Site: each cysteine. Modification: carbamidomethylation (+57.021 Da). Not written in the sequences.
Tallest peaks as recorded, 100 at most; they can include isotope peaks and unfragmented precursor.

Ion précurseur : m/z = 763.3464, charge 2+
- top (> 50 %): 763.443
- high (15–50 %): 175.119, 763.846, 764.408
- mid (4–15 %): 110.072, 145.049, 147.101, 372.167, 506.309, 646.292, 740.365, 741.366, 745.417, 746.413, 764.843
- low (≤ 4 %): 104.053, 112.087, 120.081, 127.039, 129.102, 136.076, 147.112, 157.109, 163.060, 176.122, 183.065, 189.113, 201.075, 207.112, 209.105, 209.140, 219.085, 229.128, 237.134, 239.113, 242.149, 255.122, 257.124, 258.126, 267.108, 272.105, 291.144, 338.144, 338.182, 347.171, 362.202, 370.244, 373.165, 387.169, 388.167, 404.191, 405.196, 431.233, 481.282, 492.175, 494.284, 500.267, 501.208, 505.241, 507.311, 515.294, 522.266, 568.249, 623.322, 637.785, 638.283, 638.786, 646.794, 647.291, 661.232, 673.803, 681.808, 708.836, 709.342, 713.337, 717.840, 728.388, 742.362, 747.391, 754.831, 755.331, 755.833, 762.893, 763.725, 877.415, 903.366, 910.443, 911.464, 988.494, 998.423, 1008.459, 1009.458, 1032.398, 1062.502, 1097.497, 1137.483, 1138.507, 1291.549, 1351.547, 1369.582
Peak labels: 175.119 is y1 +R; 494.284 is y3 +YR; 623.322 is y4 +E; 646.292 is y9++; 681.808 is y10++ +A; 372.167 is b3 +YAH; 501.208 is b4 +E; 661.232 is b5 +C; 903.366 is b7 +IE; 1032.398 is b8 +E; 1351.547 is b10 +YR; 157.109 is y1-H2O; 1008.459 is y7-NH3; 1137.483 is y8-NH3; 637.785 is y9-NH3++; 207.112 is a2; 754.831 is p-NH3++; 338.144 is internal AHE; 110.072 is immonium H; 112.087 is immonium R-NH3; 136.076 is immonium Y; 176.122 is y1 iso1; 638.283 is y9-NH3++ iso1; 638.786 is y9-NH3++ iso2; 646.794 is y9++ iso1; 647.291 is y9++ iso2; 755.331 is p-NH3++ iso1; 755.833 is p-NH3++ iso2; 1009.458 is y7-NH3 iso1
Candidates, best first:
- YAHECIEEYRR (0.99)
Modifications: only the fixed ones
Chemical formula: C65H96N20O21S
Monoisotopic mass: 1524.6780 Da
Error: +0.2 ppm
Share of listed intensity explained: 24%
Cleavages seen: 8 of 10
Taxon: Chlamydomonas reinhardtii
Order not shown by the fragments: I6-E7, Y9-R10

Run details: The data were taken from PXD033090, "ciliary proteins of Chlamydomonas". Organism(s): Chlamydomonas reinhardtii. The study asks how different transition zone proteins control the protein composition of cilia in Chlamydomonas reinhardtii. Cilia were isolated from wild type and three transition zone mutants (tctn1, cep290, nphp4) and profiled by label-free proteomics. Conditions of this sample: strain: 21gr (CC-1690, mt+); genotype: wild type; material: cilia. The peptides result from digestion with trypsin. These are HCD spectra acquired on Q Exactive HF.